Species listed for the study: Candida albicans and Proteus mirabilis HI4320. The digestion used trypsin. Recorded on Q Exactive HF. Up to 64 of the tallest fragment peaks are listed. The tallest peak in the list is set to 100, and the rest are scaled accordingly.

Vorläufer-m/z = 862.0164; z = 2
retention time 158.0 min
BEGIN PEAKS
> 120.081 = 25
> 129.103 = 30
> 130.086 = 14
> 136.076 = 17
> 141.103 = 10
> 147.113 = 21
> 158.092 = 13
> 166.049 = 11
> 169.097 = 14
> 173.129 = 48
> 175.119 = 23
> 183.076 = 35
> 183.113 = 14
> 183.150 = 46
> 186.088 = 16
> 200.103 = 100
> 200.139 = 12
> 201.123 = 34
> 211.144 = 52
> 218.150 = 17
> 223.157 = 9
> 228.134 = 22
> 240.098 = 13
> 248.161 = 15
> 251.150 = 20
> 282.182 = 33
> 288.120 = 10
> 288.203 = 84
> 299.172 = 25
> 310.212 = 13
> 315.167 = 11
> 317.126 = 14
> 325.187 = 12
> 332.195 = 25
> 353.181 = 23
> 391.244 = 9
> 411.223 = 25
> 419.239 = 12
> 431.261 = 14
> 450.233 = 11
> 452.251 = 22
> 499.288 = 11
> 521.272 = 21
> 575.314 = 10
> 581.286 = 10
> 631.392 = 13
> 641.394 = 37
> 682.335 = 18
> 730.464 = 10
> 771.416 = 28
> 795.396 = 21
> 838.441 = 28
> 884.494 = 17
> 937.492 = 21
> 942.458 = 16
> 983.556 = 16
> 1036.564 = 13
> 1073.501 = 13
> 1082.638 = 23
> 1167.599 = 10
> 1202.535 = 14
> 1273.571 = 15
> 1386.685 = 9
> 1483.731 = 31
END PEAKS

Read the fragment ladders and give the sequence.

The neutral mass is 1722.018 Da for the 2+ precursor at m/z 862.0164.

Take water plus a proton (19.018) as the start and read the y series from the C-terminus:
y1 147.113: +128.095 = K
y2 218.150: +71.037 = A
y3 332.195: +114.045 = N
y4 431.261: +99.066 = V
y6 641.394: +210.133 = a gap that fits L/I + P (order open)
Going from the last y ion to the whole peptide (MH+): 1081.63 = residues left unassigned

In the b series, reading runs from the N-terminus and begins at a proton (1.007):
b(n) 240.098: +239.091 = residues left unassigned
b(n) 353.181: +113.083 = L/I
b(n) 450.233: +97.052 = P
b(n) 521.272: +71.039 = A
b(n) 771.416: +250.144 = a gap that fits H + L/I (order open)
b(n) 884.494: +113.078 = L/I
b(n) 983.556: +99.062 = V
b(n) 1082.638: +99.082 = V

That gives [239.091 Da]LPA[250.144 Da]LVV[210.133 Da]VNAK; these steps do not settle the rest. I and L are not distinguished.

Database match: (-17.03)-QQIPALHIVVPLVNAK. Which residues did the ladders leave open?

239.091 Da is (-17.03)-QQ, whose residues add up to 239.091.
250.144 Da is LH, whose residues add up to 250.143.
210.133 Da is PL, whose residues add up to 210.137.
Peptide mass: 1722.019 Da (calculated).

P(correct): 99%
Assigned peaks:
- 129.103: y1-18
- 130.086: y1-17
- 147.113: y1
- 200.139: y2-18
- 201.123: y2-17
- 218.150: y2
- 240.098: b2
- 282.182: internal IPA
- 310.212: internal VPL
- 315.167: y3-17
- 325.187: a3
- 332.195: y3
- 353.181: b3
- 419.239: internal PALH
- 431.261: y4
- 450.233: b4
- 521.272: b5
- 631.392: internal PALHIV
- 641.394: y6
- 771.416: b7
- 884.494: b8
- 983.556: b9
- 1082.638: b10